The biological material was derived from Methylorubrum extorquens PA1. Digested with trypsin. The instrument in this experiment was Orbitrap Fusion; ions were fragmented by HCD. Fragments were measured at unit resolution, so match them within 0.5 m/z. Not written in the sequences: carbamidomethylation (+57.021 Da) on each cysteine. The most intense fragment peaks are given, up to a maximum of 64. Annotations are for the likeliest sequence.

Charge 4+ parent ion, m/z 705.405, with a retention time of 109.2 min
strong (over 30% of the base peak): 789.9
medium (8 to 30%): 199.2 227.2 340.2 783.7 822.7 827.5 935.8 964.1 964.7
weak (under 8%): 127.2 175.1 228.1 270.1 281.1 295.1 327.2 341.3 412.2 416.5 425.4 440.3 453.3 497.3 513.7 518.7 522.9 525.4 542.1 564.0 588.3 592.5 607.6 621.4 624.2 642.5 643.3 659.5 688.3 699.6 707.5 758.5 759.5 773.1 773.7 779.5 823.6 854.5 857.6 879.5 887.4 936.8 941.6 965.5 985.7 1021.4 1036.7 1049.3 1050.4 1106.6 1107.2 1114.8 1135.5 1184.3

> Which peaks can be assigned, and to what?
175.1 y1 +R
416.5 y3 +LK
659.5 y5 +GW
758.5 y6 +V
857.6 y7 +V
985.7 y8 +K
1114.8 y9 +E
707.5 y12(2+) +AEV
773.1 y13(2+) +M
822.7 y14(2+) +V
935.8 y16(2+) +PE
964.1 y17(2+) +G
1049.3 y19(2+) +GI
1106.6 y20(2+) +D
789.9 y22(3+) +PG
827.5 y23(3+) +L
227.2 b2 +LL
340.2 b3 +L
453.3 b4 +L
779.5 b8
199.2 a2

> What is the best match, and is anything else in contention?
1. LLLLPGDGIGPEVMAEVEKVVGWLKR: 99%

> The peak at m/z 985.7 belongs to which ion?
m/z 985.7 is assigned as y8, that is, the last 8 residues (KVVGWLKR), charge 1+.